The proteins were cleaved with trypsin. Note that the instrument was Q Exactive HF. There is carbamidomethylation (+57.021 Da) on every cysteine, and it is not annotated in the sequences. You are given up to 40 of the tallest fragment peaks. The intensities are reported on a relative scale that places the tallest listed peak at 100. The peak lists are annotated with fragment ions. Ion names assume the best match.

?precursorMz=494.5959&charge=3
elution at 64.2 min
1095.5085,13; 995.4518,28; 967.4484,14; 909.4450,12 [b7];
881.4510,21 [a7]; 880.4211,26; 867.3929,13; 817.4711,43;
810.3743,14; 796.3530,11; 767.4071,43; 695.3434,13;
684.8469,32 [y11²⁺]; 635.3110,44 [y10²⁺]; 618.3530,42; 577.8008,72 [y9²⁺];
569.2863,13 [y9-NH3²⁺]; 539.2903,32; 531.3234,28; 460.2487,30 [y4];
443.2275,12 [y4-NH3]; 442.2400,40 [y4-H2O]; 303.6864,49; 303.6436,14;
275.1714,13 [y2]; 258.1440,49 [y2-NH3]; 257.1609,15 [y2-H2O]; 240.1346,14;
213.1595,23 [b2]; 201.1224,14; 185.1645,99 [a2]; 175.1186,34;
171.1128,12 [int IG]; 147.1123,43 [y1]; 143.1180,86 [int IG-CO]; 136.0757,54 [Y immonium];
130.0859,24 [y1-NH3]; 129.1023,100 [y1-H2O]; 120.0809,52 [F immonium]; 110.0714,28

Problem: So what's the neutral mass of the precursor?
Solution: 1480.766 Da, which is the difference m/z − 1.00728 multiplied by 3.

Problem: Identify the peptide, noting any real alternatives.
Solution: IVDFRDYIGQQK 99%

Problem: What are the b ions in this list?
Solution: b2 and b7.

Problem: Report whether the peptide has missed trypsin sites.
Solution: The chain stayed uncut after R5, which makes 1.

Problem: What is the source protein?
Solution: Replication restart protein PriA (priA, A0AAX1JZV9), residues 452 to 463.